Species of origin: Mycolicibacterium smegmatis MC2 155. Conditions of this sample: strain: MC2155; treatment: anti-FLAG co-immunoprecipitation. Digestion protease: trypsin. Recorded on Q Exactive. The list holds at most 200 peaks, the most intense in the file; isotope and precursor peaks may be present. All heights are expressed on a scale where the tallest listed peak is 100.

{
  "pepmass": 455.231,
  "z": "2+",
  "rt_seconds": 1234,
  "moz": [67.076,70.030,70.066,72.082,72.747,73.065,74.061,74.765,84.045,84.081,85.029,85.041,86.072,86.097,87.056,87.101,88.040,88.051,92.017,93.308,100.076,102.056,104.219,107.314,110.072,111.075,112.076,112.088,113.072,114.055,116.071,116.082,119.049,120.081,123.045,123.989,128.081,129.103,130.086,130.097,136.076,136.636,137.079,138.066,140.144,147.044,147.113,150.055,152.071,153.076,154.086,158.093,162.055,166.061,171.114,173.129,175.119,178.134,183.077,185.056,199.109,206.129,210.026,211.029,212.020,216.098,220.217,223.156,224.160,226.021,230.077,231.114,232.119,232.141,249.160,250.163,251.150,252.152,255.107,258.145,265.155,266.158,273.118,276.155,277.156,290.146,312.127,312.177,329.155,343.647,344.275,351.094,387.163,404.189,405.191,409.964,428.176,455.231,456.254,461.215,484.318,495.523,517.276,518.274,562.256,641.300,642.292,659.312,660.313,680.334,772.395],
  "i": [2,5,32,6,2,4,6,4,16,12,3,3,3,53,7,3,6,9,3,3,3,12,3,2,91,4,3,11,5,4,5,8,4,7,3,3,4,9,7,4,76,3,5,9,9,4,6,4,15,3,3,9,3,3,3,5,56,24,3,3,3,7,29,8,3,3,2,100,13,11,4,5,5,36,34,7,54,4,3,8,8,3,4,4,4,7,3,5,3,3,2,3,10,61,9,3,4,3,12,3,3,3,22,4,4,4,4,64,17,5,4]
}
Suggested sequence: HLPTNDGR
ID confidence: 0.99
Modifications: none; Monoisotopic mass: 908.4464 Da; Share of listed intensity explained: 49%; Bonds covered: 6 of 7; Measured neutral mass: 908.447 Da
Peaks accounted for: 223.156 a2; 110.072 immonium H; 659.312 y6; 175.119 y1; 251.150 b2; 86.097 immonium L/I; 232.141 y2; 70.066 immonium P; 660.313 y6 isotope; 224.160 a2 isotope; 112.088 immonium R-NH3; 158.093 y1-NH3; 87.056 immonium N; 74.061 immonium T; 88.040 immonium D; 230.077 internal ND; 252.152 b2 isotope; 772.395 y7; 562.256 y5; 273.118 y5-NH3 2+; 641.300 y6-H2O; 111.075 immonium H isotope; 428.176 internal PTND; 199.109 internal PT; 461.215 y4; 171.114 internal PT-CO; 455.231 precursor 2+; 87.101 immonium L/I isotope; 216.098 internal TN; 329.155 y3-H2O